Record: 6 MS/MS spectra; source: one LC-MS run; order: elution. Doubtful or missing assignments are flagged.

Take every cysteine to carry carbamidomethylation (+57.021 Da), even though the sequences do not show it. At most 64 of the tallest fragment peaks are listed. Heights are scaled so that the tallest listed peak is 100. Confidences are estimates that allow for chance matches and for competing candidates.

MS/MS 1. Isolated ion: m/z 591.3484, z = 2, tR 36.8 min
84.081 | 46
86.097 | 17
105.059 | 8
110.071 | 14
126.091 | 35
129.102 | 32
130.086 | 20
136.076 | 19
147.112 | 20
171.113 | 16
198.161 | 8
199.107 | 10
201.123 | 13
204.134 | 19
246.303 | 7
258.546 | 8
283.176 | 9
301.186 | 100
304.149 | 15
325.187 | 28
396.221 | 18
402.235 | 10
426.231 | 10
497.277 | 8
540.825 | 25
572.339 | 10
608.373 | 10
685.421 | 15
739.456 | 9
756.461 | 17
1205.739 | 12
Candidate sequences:
* TPGK(ac)ALVATPGK, probability 99%
Monoisotopic mass: 1180.6816 Da | Precursor mass error: +0.6 ppm | Backbone bonds with an ion: 9 of 11 | Source protein: Nucleolin (NCL, P19338) | Protein positions: 113-124 | Organism: Homo sapiens | Order taken from the database: G3-K4, V7-A8
Marked peaks: [(84.081, "imm(K-17)"), (86.097, "imm(L/I)"), (126.091, "imm(K(ac)-17)"), (129.102, "y1-18"), (130.086, "y1-17"), (147.112, "y1"), (171.113, "a2"), (199.107, "b2"), (204.134, "y2"), (283.176, "y3-18"), (301.186, "y3"), (325.187, "internal PGK(ac)"), (396.221, "internal PGK(ac)A"), (402.235, "y4"), (426.231, "b4"), (540.825, "y11^2"), (572.339, "y6"), (608.373, "internal PGK(ac)ALV"), (685.421, "y7"), (756.461, "y8")]

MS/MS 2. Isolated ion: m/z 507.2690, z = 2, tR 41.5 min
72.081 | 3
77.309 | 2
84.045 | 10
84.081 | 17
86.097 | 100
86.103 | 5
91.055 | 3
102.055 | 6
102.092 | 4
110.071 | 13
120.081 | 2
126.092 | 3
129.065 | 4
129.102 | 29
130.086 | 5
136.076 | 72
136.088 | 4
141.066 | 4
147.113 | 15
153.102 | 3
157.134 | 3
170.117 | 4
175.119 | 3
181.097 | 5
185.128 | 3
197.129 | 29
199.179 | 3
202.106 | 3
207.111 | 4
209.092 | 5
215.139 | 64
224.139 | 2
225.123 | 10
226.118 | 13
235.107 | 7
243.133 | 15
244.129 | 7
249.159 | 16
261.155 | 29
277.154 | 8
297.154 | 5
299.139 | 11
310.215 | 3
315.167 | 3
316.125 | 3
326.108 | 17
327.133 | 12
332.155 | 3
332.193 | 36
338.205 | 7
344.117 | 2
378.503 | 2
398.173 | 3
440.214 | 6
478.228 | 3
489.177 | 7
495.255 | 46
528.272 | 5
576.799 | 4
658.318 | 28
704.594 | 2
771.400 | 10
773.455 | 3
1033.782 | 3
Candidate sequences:
* ELLYYANK, probability 99%
Monoisotopic mass: 1012.5229 Da | Precursor mass error: +0.5 ppm | Backbone bonds with an ion: 6 of 7 | Source protein: Albumin (ALB, P02769) | Protein positions: 176-183 | Organism: Bos taurus | Order taken from the database: E1-L2
Marked peaks: [(84.045, "imm(E-18)"), (84.081, "imm(K-17)"), (86.097, "imm(L/I)"), (102.055, "a1"), (129.102, "y1-18"), (130.086, "y1-17"), (136.076, "imm(Y)"), (147.113, "y1"), (207.111, "internal YA-28"), (215.139, "a2"), (225.123, "b2-18"), (235.107, "internal YA"), (243.133, "b2"), (244.129, "y2-17"), (249.159, "internal LY-28"), (261.155, "y2"), (277.154, "internal LY"), (299.139, "internal YY-28"), (315.167, "y3-17"), (327.133, "internal YY"), (332.193, "y3"), (338.205, "b3-18"), (398.173, "internal YYA"), (440.214, "internal LYY"), (478.228, "y4-17"), (495.255, "y4"), (658.318, "y5"), (771.400, "y6")]

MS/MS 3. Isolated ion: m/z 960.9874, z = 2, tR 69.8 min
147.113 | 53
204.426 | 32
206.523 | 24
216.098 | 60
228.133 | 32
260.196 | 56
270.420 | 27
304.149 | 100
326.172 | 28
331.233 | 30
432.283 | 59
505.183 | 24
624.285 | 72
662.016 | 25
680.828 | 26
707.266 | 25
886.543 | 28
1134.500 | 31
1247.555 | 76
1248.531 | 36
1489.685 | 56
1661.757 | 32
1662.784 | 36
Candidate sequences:
* TNFDAERDALNIETAIK, probability 90%
Monoisotopic mass: 1919.9589 Da | Precursor mass error: +0.7 ppm | Backbone bonds with an ion: 7 of 16 | Order taken from the database: T1-N2, F3-N11
Marked peaks: [(147.113, "y1"), (216.098, "b2"), (228.133, "internal LN"), (260.196, "y2"), (331.233, "y3"), (432.283, "y4"), (624.285, "b11^2"), (680.828, "b12^2"), (1247.555, "b11"), (1489.685, "b13"), (1661.757, "b15")]

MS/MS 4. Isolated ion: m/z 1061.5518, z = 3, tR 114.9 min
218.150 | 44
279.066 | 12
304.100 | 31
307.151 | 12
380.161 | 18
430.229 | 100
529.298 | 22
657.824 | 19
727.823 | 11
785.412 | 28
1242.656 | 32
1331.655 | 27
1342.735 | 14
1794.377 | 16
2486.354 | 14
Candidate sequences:
* SLDRPFTNLESAFYSIVGLSSLGAQVPDAK, probability 60%
* another sequence or form, probability 40%
Marked peaks: [(218.150, "y2"), (430.229, "y4"), (529.298, "y5"), (657.824, "b12-17^2"), (785.412, "y8"), (1242.656, "y13"), (1331.655, "b12")]

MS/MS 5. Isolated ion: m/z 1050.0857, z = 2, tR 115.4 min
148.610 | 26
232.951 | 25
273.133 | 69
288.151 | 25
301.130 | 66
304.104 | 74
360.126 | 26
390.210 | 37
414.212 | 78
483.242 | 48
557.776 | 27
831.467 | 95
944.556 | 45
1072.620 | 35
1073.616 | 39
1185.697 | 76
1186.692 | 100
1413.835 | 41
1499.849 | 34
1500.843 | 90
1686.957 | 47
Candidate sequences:
* NWLSVSNIIQLGGTIIGSAR, probability 90%
Monoisotopic mass: 2098.1535 Da | Precursor mass error: +1.6 ppm | Backbone bonds with an ion: 8 of 19 | Source protein: ATP-dependent 6-phosphofructokinase, liver type (PFKL, P17858) | Protein positions: 69-88 | Organism: Homo sapiens | Order taken from the database: N1-W2, S4-V5, S6-I8, G12-I16, G17-R20
Marked peaks: [(273.133, "a2"), (301.130, "b2"), (390.210, "y4"), (414.212, "b3"), (483.242, "b4-18"), (831.467, "y9"), (944.556, "y10"), (1072.620, "y11"), (1073.616, "y11 13C"), (1185.697, "y12"), (1186.692, "y12 13C"), (1499.849, "y15")]

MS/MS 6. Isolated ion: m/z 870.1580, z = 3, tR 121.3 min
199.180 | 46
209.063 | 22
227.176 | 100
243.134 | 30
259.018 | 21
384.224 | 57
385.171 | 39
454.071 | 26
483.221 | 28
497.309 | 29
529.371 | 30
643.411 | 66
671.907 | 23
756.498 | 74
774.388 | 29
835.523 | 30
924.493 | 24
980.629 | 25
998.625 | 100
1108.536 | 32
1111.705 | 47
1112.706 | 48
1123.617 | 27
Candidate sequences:
* LLYPADTPVGNDQLLEILNK(fo)LIK, probability 40%
* another sequence or form, probability 60%
Marked peaks: [(199.180, "a2"), (227.176, "b2"), (243.134, "internal LE"), (384.224, "internal LNK(fo)"), (385.171, "internal PADT"), (483.221, "internal PVGND"), (497.309, "internal ILNK(fo)"), (529.371, "y4"), (643.411, "y5"), (756.498, "y6"), (998.625, "y8"), (1111.705, "y9"), (1112.706, "y9 13C")]

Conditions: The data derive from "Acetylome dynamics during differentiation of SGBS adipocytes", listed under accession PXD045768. Organism of origin: Homo sapiens. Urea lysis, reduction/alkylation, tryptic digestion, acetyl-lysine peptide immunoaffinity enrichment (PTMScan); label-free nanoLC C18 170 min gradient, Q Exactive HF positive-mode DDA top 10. The sample: strain: SGBS; material: differentiating adipocytes (cells); treatment: adipogenic differentiation; extract: acetyl-lysine immunoaffinity enriched peptides. For digestion, trypsin was used. Acquired on Q Exactive HF.